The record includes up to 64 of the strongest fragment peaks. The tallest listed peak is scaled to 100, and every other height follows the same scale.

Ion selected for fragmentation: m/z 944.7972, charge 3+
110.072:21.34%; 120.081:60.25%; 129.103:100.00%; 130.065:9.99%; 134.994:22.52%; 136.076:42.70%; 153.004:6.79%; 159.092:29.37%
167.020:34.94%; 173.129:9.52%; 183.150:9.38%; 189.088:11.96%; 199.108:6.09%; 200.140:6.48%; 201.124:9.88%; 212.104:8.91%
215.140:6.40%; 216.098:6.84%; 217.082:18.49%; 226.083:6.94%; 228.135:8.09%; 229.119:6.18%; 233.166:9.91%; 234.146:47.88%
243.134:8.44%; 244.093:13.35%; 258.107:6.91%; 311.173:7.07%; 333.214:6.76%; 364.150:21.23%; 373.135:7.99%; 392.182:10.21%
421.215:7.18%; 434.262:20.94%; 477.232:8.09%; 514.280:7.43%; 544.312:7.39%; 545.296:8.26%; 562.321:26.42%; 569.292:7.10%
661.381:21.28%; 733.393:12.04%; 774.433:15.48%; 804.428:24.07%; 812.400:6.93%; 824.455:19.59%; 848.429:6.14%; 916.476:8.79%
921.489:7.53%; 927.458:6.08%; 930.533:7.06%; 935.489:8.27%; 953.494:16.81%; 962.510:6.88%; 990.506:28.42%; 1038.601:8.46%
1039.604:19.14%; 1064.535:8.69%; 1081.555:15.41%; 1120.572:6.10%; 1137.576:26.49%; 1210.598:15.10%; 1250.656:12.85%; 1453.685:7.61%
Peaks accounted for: 120.081 imm(F); 136.076 imm(Y); 159.092 imm(W); 173.129 int(TV-28); 189.088 a2; 200.140 int(VQ-28); 201.124 int(TV); 215.140 int(IE-28); 216.098 int(EN-28); 217.082 b2; 226.083 int(EN-18); 228.135 int(VQ); 234.146 y2; 243.134 int(IE); 244.093 int(EN); 258.107 int(EQ); 333.214 y3; 364.150 b3; 373.135 int(ENE); 392.182 int(EYV); 434.262 y4; 477.232 b4; 514.280 int(KQAW); 544.312 y5-18; 545.296 y5-17; 562.321 y5; 569.292 b9^2+; 733.393 b6; 804.428 b7; 824.455 y7; 935.489 y8-18; 953.494 y8; 962.510 a8; 990.506 b8; 1064.535 y9-17; 1081.555 y9; 1137.576 b9; 1210.598 y10; 1250.656 b10; 1453.685 y12
Possible identities: {"SEFLKQAWFIENEEQEYVQTVKS": "very strong, 99%"}
Modifications: none; Molecular formula: C129H190N30O42; Bond coverage: 17 of 22; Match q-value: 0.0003; Species: Homo sapiens; Measured neutral mass: 2831.370 Da

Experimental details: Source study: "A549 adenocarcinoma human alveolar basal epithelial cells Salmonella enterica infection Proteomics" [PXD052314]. Species in the dataset: Escherichia coli and Homo sapiens. Conditions of this sample: strain: A549; material: cells. No protease digestion was performed before the peptides were measured. The instrument was Orbitrap Exploris 480, and the fragmentation method was HCD.